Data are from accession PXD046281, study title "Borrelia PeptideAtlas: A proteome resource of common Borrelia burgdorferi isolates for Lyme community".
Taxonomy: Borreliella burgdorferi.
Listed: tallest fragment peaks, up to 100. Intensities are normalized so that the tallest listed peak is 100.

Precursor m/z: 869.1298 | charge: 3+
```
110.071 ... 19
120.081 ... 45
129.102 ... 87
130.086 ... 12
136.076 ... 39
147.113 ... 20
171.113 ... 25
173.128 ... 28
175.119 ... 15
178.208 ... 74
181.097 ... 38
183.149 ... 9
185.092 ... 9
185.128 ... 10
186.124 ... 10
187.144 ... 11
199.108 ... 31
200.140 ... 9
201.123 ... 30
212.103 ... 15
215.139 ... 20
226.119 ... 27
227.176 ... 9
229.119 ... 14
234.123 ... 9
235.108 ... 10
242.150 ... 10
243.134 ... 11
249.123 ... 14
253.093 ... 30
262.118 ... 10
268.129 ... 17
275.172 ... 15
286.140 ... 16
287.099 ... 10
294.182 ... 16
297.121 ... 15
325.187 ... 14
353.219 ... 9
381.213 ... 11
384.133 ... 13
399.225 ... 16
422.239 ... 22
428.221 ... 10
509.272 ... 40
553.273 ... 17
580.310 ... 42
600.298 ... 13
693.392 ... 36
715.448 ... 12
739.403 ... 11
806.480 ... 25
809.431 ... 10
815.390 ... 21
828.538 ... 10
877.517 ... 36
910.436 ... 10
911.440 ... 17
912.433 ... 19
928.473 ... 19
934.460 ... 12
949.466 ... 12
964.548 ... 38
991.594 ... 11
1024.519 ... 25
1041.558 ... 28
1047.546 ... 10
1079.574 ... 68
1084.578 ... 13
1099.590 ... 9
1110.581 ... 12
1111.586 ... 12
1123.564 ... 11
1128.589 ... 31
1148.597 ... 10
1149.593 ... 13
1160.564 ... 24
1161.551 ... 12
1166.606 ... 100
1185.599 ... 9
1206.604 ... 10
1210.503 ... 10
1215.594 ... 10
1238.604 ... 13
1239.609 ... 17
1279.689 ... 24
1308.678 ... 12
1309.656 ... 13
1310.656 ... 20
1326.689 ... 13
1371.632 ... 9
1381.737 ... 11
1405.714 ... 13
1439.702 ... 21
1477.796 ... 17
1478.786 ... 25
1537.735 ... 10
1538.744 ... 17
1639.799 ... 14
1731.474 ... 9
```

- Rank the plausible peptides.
  DKSVVGNDLLSPTLSN(+0.98)SAILASFGAK (near certain)

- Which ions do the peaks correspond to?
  {"147.113": "y(1)", "275.172": "y(3)", "422.239": "y(4)", "509.272": "y(5)", "580.310": "y(6)", "693.392": "y(7)", "806.480": "y(8)", "877.517": "y(9)", "964.548": "y(10)", "1079.574": "y(11)", "1166.606": "y(12)", "1279.689": "y(13)", "1477.796": "y(15)", "739.403": "y(15)^2+", "815.390": "b(8)", "928.473": "b(9)", "1041.558": "b(10)", "1128.589": "b(11)", "1326.689": "b(13)", "129.102": "y(1)-H2O", "130.086": "y(1)-NH3", "200.140": "y(2)-H2O", "201.123": "y(2)-NH3", "1148.597": "y(12)-H2O", "226.119": "b(2)-H2O", "911.440": "b(9)-NH3", "1110.581": "b(11)-H2O", "1308.678": "b(13)-H2O", "1309.656": "b(13)-NH3", "171.113": "int PT-CO", "181.097": "int PT-H2O", "185.092": "int SP", "185.128": "int AI", "187.144": "int TL-CO", "199.108": "int PT", "215.139": "int TL", "227.176": "int LL", "229.119": "int DL", "235.108": "int SF", "268.129": "int SPT-H2O", "286.140": "int SPT", "287.099": "int GND", "399.225": "int LSPT", "120.081": "immonium F", "912.433": "b(9)-NH3 isotope", "1111.586": "b(11)-H2O isotope", "1149.593": "y(12)-H2O isotope", "1310.656": "b(13)-NH3 isotope", "1478.786": "y(15) isotope"}